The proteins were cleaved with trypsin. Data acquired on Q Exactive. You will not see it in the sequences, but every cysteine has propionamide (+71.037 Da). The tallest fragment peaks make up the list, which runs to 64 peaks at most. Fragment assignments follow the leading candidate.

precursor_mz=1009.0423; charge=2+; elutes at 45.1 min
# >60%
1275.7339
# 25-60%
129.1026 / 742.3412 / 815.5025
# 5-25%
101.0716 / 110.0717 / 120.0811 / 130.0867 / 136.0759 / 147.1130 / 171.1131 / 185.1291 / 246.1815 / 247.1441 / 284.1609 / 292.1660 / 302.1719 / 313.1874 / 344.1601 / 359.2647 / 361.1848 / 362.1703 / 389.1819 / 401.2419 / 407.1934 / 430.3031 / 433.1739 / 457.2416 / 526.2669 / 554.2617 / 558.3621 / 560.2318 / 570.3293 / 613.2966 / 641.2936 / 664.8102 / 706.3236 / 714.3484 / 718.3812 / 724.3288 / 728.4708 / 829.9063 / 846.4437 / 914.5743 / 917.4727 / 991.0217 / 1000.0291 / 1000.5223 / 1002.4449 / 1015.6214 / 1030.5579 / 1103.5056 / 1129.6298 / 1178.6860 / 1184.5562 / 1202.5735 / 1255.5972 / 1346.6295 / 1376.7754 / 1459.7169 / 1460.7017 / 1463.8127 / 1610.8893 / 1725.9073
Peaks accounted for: imm(Q) (101.0716) | imm(F) (120.0811) | y1-H2O (129.1026) | y1-NH3 (130.0867) | imm(Y) (136.0759) | y1 (147.1130) | internal GI (171.1131) | internal AL (185.1291) | y2 (246.1815) | b2 (292.1660) | internal IQA (313.1874) | internal TPY-H2O (344.1601) | y3 (359.2647) | internal TPY (362.1703) | b3-H2O (389.1819) | b3 (407.1934) | y4 (430.3031) | a4 (526.2669) | b4 (554.2617) | y5 (558.3621) | a5 (613.2966) | b5 (641.2936) | b12-H2O++ (664.8102) | a6 (714.3484) | b6-H2O (724.3288) | y7 (728.4708) | b6 (742.3412) | y8 (815.5025) | b15++ (829.9063) | y9 (914.5743) | parent-H2O++ (1000.0291) | parent-NH3++ (1000.5223) | y10 (1015.6214) | b9 (1103.5056) | y11 (1178.6860) | b10-H2O (1184.5562) | b10 (1202.5735) | y12 (1275.7339) | b12 (1346.6295) | y13 (1376.7754) | b13 (1459.7169) | y14 (1463.8127) | y15 (1610.8893) | y16 (1725.9073)
Best hit: KYDFSTPYTVSGIQALVK
Conf.: 99%
PTMs: none
Calculated monoisotopic mass: 2016.0568 Da
Error: +6.6 ppm
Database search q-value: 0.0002
Neutral mass: 2016.070 Da
Stretches of unproven order: K1-Y2